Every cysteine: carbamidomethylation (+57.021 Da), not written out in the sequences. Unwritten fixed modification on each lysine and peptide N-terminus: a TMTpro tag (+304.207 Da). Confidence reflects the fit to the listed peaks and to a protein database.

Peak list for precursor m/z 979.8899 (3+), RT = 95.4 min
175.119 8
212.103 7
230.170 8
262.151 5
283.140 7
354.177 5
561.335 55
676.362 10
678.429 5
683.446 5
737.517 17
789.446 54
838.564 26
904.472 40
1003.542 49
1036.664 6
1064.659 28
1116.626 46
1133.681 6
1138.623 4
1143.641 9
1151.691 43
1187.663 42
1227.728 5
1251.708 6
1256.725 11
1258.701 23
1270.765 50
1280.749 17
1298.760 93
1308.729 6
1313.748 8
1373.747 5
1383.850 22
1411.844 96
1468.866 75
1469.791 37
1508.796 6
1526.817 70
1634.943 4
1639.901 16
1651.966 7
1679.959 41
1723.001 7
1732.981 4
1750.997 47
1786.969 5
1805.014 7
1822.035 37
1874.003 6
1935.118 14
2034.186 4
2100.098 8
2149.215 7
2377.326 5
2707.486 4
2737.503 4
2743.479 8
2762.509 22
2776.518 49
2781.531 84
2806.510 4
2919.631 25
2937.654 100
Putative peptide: KTPESFLGPNAALVDLDSLVSR
How sure: 99%
Chemical formula: C119[13C]14H219N29[15N]4O40 | Calculated mass: 2936.6468 Da | Precursor mass error: +0.4 ppm | Explained intensity: 82% | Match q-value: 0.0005 | Species: Rattus norvegicus | Stretches of unproven order: P3-E4, P9-N10, S18-V20
Annotated peaks: 175.119 -> y(1), 212.103 -> int. PN, 262.151 -> y(2), 283.140 -> int. PNA, 354.177 -> int. PNAA, 561.335 -> y(5), 676.362 -> y(6), 737.517 -> b(1), 789.446 -> y(7), 838.564 -> b(2), 904.472 -> y(8), 1003.542 -> y(9), 1036.664 -> a(4), 1064.659 -> b(4), 1116.626 -> y(10), 1133.681 -> b(5)-H2O, 1151.691 -> b(5), 1187.663 -> y(11), 1258.701 -> y(12), 1270.765 -> a(6), 1280.749 -> b(6)-H2O, 1298.760 -> b(6), 1383.850 -> a(7), 1411.844 -> b(7), 1468.866 -> b(8), 1469.791 -> y(14), 1508.796 -> y(15)-H2O, 1526.817 -> y(15), 1639.901 -> y(16), 1651.966 -> a(10), 1679.959 -> b(10), 1723.001 -> a(11), 1732.981 -> b(11)-H2O, 1750.997 -> b(11), 1786.969 -> y(17), 1805.014 -> b(12)-NH3, 1822.035 -> b(12), 1874.003 -> y(18), 1935.118 -> b(13), 2034.186 -> b(14), 2100.098 -> y(20), 2149.215 -> b(15), 2377.326 -> b(17), 2937.654 -> precursor

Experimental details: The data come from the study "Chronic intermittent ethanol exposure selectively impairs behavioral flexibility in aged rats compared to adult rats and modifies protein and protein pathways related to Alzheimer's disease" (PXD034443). The sample originates from Rattus norvegicus. The sample: material: hippocampus; time: young adult (8 weeks old at start); tmt mix: ethanol gavage and water gavage rats; fraction: 11. For digestion, trypsin was used. MS/MS acquired on Q Exactive HF.